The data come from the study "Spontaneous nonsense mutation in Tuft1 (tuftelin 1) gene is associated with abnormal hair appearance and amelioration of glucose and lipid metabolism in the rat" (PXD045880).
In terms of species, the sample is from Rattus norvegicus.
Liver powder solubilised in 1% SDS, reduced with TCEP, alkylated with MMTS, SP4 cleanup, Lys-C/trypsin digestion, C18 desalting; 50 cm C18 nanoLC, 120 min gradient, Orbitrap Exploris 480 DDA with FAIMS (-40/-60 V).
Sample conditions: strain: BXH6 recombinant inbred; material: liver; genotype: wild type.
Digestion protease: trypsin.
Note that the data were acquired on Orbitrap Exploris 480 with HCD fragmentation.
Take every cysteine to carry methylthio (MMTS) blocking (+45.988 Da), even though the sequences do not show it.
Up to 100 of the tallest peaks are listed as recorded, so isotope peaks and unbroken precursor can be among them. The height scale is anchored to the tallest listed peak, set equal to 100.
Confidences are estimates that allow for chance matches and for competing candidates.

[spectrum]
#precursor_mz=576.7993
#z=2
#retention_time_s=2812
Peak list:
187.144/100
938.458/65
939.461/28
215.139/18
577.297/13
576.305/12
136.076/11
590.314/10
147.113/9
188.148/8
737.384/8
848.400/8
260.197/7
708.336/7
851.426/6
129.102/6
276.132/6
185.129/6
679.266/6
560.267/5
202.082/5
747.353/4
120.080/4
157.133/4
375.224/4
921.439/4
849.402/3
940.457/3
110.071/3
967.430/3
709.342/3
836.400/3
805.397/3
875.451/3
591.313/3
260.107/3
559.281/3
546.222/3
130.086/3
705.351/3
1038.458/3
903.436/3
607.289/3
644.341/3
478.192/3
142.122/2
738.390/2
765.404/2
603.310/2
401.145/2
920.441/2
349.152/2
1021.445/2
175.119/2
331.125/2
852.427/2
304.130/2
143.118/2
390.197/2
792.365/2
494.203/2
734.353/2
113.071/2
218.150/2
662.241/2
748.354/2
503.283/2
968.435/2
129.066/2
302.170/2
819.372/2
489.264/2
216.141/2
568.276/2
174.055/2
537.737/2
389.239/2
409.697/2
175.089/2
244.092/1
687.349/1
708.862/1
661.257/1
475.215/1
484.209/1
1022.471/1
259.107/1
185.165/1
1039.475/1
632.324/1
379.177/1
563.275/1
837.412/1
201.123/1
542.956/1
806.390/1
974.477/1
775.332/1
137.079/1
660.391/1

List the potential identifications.
TISNFSQDIK
Reliability: very high

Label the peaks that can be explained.
y1 +K at 147.113 | y2 +I at 260.197 | y3 +D at 375.224 | y4 +Q at 503.283 | y5 +S at 590.314 | y6 +F at 737.384 | y7 +N at 851.426 | y8 +S at 938.458 | b2 +TI at 215.139 | b3 +S at 302.170 | y1-H2O at 129.102 | y1-NH3 at 130.086 | y8-H2O at 920.441 | y8-NH3 at 921.439 | a2 at 187.144 | int IS at 201.123 | int SN at 202.082 | int QD at 244.092 | int SQD at 331.125 | int SNF at 349.152 | int FSQD at 478.192 | imm(F) at 120.080 | a2 13C at 188.148 | b2 13C at 216.141 | y5 13C at 591.313 | y6 13C at 738.390 | y7 13C at 852.427 | y8 13C at 939.461 | y8 13C2 at 940.457
Probably mixed in: IAMQTLDM[Oxidation]GR, charge 2, m/z 576.28; its peaks: y1 at 175.119 | b2 at 185.129 | y3 at 379.177 | y4 at 494.203 | y5 at 607.289 | y6 at 708.336 | y8 at 967.430